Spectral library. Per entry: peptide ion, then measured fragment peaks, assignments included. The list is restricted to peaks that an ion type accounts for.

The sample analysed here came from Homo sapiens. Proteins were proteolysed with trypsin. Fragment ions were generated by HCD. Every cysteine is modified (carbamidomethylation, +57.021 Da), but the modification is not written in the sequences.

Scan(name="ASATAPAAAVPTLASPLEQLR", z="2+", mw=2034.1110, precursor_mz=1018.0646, m_z=[169.098,175.119,212.104,230.114,240.135,311.173,313.153,331.164,339.203,384.188,402.201,410.243,416.262,552.278,564.319,570.299,623.317,641.331,694.354,712.367,755.446,793.425,811.438,817.473,817.971,842.473,913.511,1127.641,1207.667,1224.700,1323.768,1394.815,1465.846,1536.896,1633.938], intensity=[0.030,0.012,0.028,0.011,0.076,0.179,0.096,0.032,0.011,0.108,0.081,0.158,0.024,0.037,0.020,0.017,0.065,0.033,0.074,0.065,0.057,0.083,0.047,0.048,0.057,0.060,0.068,0.011,0.011,1.000,0.173,0.124,0.067,0.023,0.278], assignment=["internal AP","y1","b3-H2O","b3","internal APA","internal APAA","b4-H2O","b4","internal AAVP","b5-H2O","b5","internal PAAAV","y3","b7-H2O","y10++","b7","b8-H2O","b8","b9-H2O","b9","y6","b10-H2O","b10","y16++","y16++ M+1","y7","y8","y10","y11-NH3","y11","y12","y13","y14","y15","y16"])
Confidence in the match: 99%

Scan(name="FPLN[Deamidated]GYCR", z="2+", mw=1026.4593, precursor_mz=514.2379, m_z=[120.081,136.076,158.092,175.119,183.149,211.144,217.134,245.128,318.122,326.171,335.149,358.212,440.702,473.240,498.213,555.235,653.234,670.262,783.346,880.398], intensity=[0.468,0.027,0.038,0.128,0.361,0.139,0.294,0.205,0.011,0.061,0.011,0.031,0.091,0.048,0.021,0.370,0.044,1.000,0.663,0.135], assignment=["imm F","imm Y","y1-NH3","y1","internal PL-CO","internal PL","a2","b2","y2-NH3","internal PLN[Deamidated]","y2","b3","y7++","b4","y3","y4","y5-NH3","y5","y6","y7"])
Confidence in the match: 99%